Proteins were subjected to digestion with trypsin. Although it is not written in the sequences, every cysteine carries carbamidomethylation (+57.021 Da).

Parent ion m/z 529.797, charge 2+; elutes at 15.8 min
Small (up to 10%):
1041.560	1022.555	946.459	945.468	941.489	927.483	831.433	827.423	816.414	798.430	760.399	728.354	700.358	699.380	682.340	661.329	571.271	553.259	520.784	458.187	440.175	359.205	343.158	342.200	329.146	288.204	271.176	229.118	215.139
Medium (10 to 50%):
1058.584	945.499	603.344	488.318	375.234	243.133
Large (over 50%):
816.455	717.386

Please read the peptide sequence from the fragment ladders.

Neutral precursor mass: 1057.579 Da, from m/z 529.797 at charge 2+.

The y series goes from the C-terminus, and its starting value is water plus a proton (19.018):
y2 288.204: +269.186 = maybe L/I + R; order not shown
y3 375.234: +87.030 = S
y4 488.318: +113.084 = L/I
y5 603.344: +115.026 = D
y6 717.386: +114.042 = N
y7 816.455: +99.069 = V
y8 945.499: +129.044 = E
The gap from the last y ion to the whole peptide (MH+) is 113.09, which corresponds to L/I

The b ladder begins at 1.007 (a proton) and is read from the N-terminus:
b2 243.133: +242.126 = maybe E + L/I, or K + N; order not shown
b3 342.200: +99.067 = V
b5 571.271: +229.071 = maybe D + N; order not shown

From these steps alone: LEVNDLS[gap 269.186]. L is written for L/I.

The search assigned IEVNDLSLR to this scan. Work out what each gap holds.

269.186 = LR (calculated 269.185)
Whole peptide: calculated 1057.577 Da, measured 1057.579.

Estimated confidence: confident, 99%
Fragment matches: y2 = 288.204; y3 = 375.234; y4 = 488.318; y5 = 603.344; y6 = 717.386; y7 = 816.455; y8 = 945.499; b2 = 243.133; b3 = 342.200; b5 = 571.271; y2-NH3 = 271.176; y6-H2O = 699.380; y6-NH3 = 700.358; y8-H2O = 927.483; b5-H2O = 553.259; a2 = 215.139; parent-H2O²⁺ = 520.784; parent = 1058.584; EV internal = 229.118; VND internal = 329.146; EVN internal = 343.158; EVND internal = 458.187